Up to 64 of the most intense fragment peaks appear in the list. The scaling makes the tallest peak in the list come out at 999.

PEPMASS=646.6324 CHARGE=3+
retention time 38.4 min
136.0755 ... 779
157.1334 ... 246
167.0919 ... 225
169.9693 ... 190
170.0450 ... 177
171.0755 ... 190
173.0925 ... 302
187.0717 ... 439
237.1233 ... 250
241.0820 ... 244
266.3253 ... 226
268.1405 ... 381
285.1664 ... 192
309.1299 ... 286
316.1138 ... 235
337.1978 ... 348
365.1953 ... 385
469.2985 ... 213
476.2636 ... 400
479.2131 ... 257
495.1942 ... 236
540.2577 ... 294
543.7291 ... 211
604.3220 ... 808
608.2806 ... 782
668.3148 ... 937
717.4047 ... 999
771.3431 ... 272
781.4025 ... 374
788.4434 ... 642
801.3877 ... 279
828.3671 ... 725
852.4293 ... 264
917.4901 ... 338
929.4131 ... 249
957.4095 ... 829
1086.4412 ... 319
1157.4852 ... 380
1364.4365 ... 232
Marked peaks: y2 237.1233, y4 540.2577, y5 668.3148, y6 781.4025, y7 852.4293, b4 365.1953, b7 608.2806, b8 771.3431, b9 828.3671, b10 957.4095, b10^2 479.2131, b11 1086.4412, b11^2 543.7291, b12 1157.4852, y4-64 476.2636, y5-64 604.3220, y6-64 717.4047, y7-64 788.4434, y8-64 917.4901, a4 337.1978, a10 929.4131, internal GE 187.0717, internal QR 285.1664, internal GGHG 309.1299, internal GEE 316.1138, immonium Y 136.0755
Match: IGGHGGEYGEEALQRM(ox)FA 0.99
PTMs: oxidation on M16; Molecular formula: C83H124N24O28S; Monoisotopic mass: 1936.8738 Da; Mass error: +0.8 ppm; Explained intensity: 79%; Bond coverage: 10 of 17; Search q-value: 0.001; Neutral mass: 1936.875 Da; Cleavage: one end was not made by the enzyme

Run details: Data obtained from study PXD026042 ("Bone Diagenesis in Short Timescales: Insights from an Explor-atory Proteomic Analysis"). Organism of origin: Rattus rattus. Exploratory bottom-up proteomics of rat limb bones to see how post-mortem conditions affect bone protein decay over short forensic timescales. Whole carcasses and excised fleshed limbs were exposed on a plastic surface, and defleshed bones were buried in soil. Samples were retrieved at intervals over 28 weeks, with 0-week controls. Sample conditions: material: limb bone; extract: acid-insoluble guanidine hydrochloride extract. The protease used was trypsin. The measurements were made on Q Exactive HF.